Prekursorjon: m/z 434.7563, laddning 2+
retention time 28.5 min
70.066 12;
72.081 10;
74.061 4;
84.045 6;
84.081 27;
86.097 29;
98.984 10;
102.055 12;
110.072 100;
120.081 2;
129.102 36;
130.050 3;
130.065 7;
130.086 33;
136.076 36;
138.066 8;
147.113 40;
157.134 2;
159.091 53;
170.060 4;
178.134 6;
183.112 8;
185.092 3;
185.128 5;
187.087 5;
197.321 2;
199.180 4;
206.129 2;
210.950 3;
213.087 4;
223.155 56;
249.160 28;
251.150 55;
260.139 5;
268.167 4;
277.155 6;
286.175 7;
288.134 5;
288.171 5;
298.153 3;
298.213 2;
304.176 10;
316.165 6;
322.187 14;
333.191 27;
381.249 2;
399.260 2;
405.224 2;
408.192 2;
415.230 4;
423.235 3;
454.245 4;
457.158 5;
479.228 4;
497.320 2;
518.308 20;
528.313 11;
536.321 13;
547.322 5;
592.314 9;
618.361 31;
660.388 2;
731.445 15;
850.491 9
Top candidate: HLALTWK
Assignment confidence: moderate
Could also be: HLAITWK, very weak
Measured neutral mass: 867.498 Da
Fragment annotation for the first candidate: 74.06 (immonium T), 84.08 (immonium K-NH3), 86.10 (immonium L/I), 110.07 (immonium H), 129.10 (y_1-H2O), 130.09 (y_1-NH3), 147.11 (y_1), 157.13 (LA-CO internal), 159.09 (immonium W), 185.13 (LA internal), 223.16 (a_2), 251.15 (b_2), 260.14 (TW-CO internal), 268.17 (ALT-H2O internal), 286.18 (ALT internal), 288.13 (TW internal), 298.21 (LAL internal), 304.18 (b_3-H2O), 316.17 (y_2-NH3), 322.19 (b_3), 333.19 (y_2), 399.26 (LALT internal), 518.31 (b_5-H2O), 536.32 (b_5), 547.32 (y_4), 618.36 (y_5), 731.45 (y_6)

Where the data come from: The sample material stems from Sordaria macrospora. Experimental condition: strain: R19027 (wild type); genotype: wild type; genome: PRJNA391581; material: mycelium; time: 7 days; medium: BMM liquid medium; method: trypsin digestion, pH 8. Protease for the digest: trypsin.